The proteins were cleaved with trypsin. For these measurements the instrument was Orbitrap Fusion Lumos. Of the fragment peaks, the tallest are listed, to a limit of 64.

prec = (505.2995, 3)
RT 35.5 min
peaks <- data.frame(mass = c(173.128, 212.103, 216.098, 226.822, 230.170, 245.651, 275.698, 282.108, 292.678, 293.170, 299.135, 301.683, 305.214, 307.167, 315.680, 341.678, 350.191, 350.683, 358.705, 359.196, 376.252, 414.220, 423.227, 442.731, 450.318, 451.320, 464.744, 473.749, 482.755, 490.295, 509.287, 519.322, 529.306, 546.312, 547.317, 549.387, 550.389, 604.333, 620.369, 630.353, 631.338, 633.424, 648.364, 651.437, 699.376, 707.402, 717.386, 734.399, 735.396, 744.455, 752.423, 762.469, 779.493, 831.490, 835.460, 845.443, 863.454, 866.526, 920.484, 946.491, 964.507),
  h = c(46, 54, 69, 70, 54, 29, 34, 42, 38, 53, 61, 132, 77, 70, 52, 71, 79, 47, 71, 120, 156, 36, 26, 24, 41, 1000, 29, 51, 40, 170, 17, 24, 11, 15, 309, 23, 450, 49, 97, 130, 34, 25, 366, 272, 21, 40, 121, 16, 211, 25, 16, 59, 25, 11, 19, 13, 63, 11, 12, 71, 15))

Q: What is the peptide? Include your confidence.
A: [TMTpro]-ANGTSQTVK[TMTpro] - 0.99

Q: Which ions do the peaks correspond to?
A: y1+ at 451.320, y2+ at 550.389, b4+ at 648.364, b3+ at 547.317, y3+ at 651.437, b5+ at 735.396, b2+ at 490.295, b1+ at 376.252, b4-H2O+ at 630.353, b5-H2O+ at 717.386, a4+ at 620.369, cleaved tag at 305.214, b7-H2O+ at 946.491, SQ internal at 216.098, b6+ at 863.454, y4-NH3+ at 762.469, a5+ at 707.402, y2++ at 275.698, b4-NH3+ at 631.338, y3-H2O+ at 633.424, y4+ at 779.493, a3+ at 519.322, a6+ at 835.460, b7+ at 964.507, b6-H2O+ at 845.443, y5+ at 866.526, b3-H2O+ at 529.306

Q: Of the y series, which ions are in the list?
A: y1, y2, y3, y4 and y5.

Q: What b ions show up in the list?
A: b1, b2, b3, b4, b5, b6 and b7.